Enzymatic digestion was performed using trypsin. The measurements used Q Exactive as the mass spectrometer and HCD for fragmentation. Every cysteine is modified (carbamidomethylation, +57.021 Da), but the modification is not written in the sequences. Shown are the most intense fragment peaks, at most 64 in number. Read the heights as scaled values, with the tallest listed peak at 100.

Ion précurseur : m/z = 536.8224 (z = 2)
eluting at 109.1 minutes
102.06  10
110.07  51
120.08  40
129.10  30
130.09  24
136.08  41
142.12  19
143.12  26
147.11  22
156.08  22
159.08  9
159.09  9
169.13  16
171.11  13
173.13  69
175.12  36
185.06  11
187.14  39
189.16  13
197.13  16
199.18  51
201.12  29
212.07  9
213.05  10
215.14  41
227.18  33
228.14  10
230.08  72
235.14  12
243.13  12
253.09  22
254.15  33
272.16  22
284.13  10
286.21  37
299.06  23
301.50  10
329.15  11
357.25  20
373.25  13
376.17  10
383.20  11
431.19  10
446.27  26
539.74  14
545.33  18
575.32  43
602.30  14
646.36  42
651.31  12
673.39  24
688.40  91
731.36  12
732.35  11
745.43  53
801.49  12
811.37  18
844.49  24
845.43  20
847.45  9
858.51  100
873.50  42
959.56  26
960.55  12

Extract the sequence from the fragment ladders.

Precursor neutral mass is 1071.630 Da (m/z 536.8224, charge state 2+).

y ions, from the C-terminus, starting at water plus a proton (19.018):
y1 175.12: +156.10 = R
y 446.27: +271.15 = an open gap
y 575.32: +129.05 = E
y 688.40: +113.08 = L/I
y 801.49: +113.09 = L/I
y 858.51: +57.02 = G
y 959.56: +101.05 = T
What remains between the final y ion and the whole peptide (MH+)? 113.08 = L/I

b series read N-terminus first; origin at a proton (1.007):
b2 215.14: +214.13 = maybe L/I + T; order not shown
b3 272.16: +57.02 = G

Putting the steps together: LTGLLE<271.15>R. This is not a full sequence. Any L could be I.

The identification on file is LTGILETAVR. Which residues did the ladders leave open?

271.15 Da is TAV, whose residues add up to 271.153.
Whole peptide: calculated 1071.629 Da, measured 1071.630.

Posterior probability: 99%
Assigned peaks: 102.06 -> E immonium; 175.12 -> y(1); 187.14 -> a(2); 197.13 -> b(2)-H2O; 215.14 -> b(2); 254.15 -> b(3)-H2O; 272.16 -> b(3); 446.27 -> y(4); 575.32 -> y(5); 688.40 -> y(6); 801.49 -> y(7); 858.51 -> y(8); 959.56 -> y(9)